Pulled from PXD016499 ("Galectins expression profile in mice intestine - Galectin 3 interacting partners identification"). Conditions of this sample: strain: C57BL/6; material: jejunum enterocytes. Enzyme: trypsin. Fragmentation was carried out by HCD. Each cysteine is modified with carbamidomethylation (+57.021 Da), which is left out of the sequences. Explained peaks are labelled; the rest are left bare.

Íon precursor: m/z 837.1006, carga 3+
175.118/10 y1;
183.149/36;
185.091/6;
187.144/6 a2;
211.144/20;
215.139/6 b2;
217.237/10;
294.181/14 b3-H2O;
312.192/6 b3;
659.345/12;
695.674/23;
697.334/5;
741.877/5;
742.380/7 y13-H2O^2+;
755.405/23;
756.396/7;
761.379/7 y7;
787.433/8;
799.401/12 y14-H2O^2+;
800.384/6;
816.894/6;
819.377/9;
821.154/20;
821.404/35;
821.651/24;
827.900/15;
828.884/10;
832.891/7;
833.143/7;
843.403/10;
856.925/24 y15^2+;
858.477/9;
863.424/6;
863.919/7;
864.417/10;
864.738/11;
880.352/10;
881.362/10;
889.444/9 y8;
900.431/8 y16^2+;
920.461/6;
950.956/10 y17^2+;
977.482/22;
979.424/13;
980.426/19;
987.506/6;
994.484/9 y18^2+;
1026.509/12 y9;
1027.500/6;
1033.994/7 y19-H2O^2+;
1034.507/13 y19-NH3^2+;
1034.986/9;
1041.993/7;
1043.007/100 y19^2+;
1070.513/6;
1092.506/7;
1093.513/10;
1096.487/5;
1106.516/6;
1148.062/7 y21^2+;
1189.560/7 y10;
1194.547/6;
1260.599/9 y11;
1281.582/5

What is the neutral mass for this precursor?
Taking the proton mass 1.00728 off the m/z and then multiplying by 3 gives 2508.280 Da.

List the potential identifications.
LTPIPSTSPNLQAYHQGNTQVSR
Confidence: very strong, 99%

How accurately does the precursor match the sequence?
From the calculated m/z, 837.0980, an error of +3.1 ppm follows.